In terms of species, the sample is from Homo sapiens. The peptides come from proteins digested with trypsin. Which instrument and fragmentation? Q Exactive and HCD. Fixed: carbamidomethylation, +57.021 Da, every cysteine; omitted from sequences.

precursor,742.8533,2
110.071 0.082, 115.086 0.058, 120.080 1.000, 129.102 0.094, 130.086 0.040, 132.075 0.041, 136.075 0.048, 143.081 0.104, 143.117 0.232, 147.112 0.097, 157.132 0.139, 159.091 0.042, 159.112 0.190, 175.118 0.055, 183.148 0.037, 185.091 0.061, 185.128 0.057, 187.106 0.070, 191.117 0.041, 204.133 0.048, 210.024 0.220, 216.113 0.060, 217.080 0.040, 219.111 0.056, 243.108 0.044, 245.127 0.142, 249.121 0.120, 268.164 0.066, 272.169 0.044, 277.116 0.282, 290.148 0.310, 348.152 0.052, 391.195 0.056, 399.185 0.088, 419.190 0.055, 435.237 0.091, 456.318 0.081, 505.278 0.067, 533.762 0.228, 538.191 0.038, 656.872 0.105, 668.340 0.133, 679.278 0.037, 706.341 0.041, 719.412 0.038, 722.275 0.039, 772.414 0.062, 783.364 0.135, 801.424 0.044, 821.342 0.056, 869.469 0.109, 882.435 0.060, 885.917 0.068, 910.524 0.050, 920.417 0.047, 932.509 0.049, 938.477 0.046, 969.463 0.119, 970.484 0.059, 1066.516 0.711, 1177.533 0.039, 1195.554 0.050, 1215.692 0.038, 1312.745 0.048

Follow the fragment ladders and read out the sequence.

Precursor m/z = 742.8533, charge = 2+, neutral mass = 1483.692 Da.

y series, read from the C-terminus, starting from water plus a proton (19.018):
y1 147.112: +128.094 = K
y ion 505.278: +358.166 = residues not identified by this step
y ion 668.340: +163.062 = Y
y ion 783.364: +115.024 = D
y ion 882.435: +99.071 = V
y ion 969.463: +87.028 = S
y ion 1066.516: +97.053 = P
y ion 1195.554: +129.038 = E
From the last y ion up to MH+: 289.15 = residues not identified by this step

Here is the b series, read from the N-terminus and starting from a proton (1.007):
b2 143.081: +142.074 = a mass that would fit A + A
b3 290.148: +147.067 = F
b4 419.190: +129.042 = E

These steps get as far as [142.074]FEPSVDY[358.166]K, leaving the gaps open.

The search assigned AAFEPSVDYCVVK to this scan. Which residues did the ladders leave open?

142.074: AA, 142.074 by calculation
358.166: C[Carbamidomethyl]VV, 358.167 by calculation
Peptide mass: 1483.702 Da (calculated).

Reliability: 99%
Fragment assignments: y1 at 147.112, y4 at 505.278, y5 at 668.340, y6 at 783.364, y7 at 882.435, y8 at 969.463, y9 at 1066.516, y9^2+ at 533.762, y10 at 1195.554, b2 at 143.081, b3 at 290.148, b4 at 419.190, y1-H2O at 129.102, y1-NH3 at 130.086, a2 at 115.086, a4 at 391.195, int. SV-CO at 159.112, int. PS at 185.091, int. SV at 187.106, int. AF-CO at 191.117, int. AF at 219.111, int. FE-CO at 249.121, int. FE at 277.116, int. AFE at 348.152, int. PSVD at 399.185, int. VDYC at 538.191, int. PSVDYC at 722.275, imm(F) at 120.080, imm(Y) at 136.075